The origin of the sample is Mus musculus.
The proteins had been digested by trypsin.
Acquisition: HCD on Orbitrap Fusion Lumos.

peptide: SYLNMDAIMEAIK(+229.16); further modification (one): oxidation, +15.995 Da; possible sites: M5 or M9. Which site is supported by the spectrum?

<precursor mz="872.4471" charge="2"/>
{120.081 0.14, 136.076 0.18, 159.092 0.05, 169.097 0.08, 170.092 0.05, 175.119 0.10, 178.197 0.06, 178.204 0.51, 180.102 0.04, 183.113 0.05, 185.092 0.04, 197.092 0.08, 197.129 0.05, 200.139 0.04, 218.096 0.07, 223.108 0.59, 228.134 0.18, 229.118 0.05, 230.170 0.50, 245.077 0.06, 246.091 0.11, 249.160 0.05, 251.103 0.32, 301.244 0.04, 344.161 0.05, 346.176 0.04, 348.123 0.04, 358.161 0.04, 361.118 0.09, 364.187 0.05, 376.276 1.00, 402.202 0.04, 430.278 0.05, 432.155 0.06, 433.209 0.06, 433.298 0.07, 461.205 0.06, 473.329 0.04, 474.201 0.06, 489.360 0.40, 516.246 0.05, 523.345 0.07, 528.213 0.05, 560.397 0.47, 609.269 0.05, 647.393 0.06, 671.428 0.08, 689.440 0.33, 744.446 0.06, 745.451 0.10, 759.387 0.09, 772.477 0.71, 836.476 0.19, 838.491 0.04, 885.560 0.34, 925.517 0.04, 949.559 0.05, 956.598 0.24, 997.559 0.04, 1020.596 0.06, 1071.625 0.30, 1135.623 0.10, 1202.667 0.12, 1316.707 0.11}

y5 at 836.476, y7 at 1020.596 and y8 at 1135.623: consistent with M9, not with M5. The answer is M9, corresponding to SYLNMDAIM(+15.99)EAIK(+229.16).

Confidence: almost certain
Assigned peaks: 376.276 -> y1, 772.477 -> y5-CH4SO, 223.108 -> a2, 230.170 -> tag ion, 560.397 -> y3, 489.360 -> y2, 885.560 -> y6-CH4SO, 689.440 -> y4, 251.103 -> b2, 1071.625 -> y8-CH4SO, 956.598 -> y7-CH4SO, 836.476 -> y5, 136.076 -> immonium Y, 228.134 -> int. LN, 1202.667 -> y9-CH4SO, 246.091 -> int. NM, 1316.707 -> y10-CH4SO, 1135.623 -> y8, 361.118 -> int. NMD, 671.428 -> y4-H2O, 218.096 -> int. NM-CO, 1020.596 -> y7, 461.205 -> b4-NH3, 432.155 -> int. NMDA, 474.201 -> int. LNMD, 949.559 -> y6, 364.187 -> b3, 609.269 -> b5, 348.123 -> int. M(+15.99)EA, 346.176 -> b3-H2O, 200.139 -> int. LN-CO